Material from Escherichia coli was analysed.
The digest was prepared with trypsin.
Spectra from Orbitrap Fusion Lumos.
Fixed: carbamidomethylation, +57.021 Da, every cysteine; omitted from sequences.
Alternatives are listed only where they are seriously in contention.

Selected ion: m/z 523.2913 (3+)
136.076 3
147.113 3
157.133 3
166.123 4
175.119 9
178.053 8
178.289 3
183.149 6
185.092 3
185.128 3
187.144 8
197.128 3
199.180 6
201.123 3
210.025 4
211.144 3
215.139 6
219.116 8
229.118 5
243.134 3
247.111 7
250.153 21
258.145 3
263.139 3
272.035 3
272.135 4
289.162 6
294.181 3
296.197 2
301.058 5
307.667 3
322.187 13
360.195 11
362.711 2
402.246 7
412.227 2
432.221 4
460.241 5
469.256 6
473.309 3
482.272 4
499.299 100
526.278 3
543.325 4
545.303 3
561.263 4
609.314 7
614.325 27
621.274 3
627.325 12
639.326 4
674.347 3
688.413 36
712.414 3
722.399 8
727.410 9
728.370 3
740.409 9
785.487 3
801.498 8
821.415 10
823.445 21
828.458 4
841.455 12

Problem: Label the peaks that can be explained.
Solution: 157.133 is a2; 175.119 is y1; 183.149 is int(PI-CO); 185.128 is b2; 187.144 is int(TL-CO); 197.128 is int(TL-H2O); 201.123 is int(ID-CO); 211.144 is int(PI); 215.139 is int(TL); 229.118 is int(ID); 250.153 is y4++; 272.135 is y2-NH3; 289.162 is y2; 307.667 is y5++; 322.187 is b3; 402.246 is y3; 412.227 is b8-H2O++; 469.256 is b4; 482.272 is y4-NH3; 499.299 is y4; 526.278 is b5; 609.314 is b6-H2O; 614.325 is y5; 627.325 is b6; 712.414 is a7; 722.399 is b7-H2O; 727.410 is y6; 740.409 is b7; 823.445 is b8-H2O; 828.458 is y7; 841.455 is b8

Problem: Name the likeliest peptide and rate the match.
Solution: {"ALHFGTLTIDPINR": 0.99}

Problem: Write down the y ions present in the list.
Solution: y1, y2, y3, y4, y5, y6 and y7.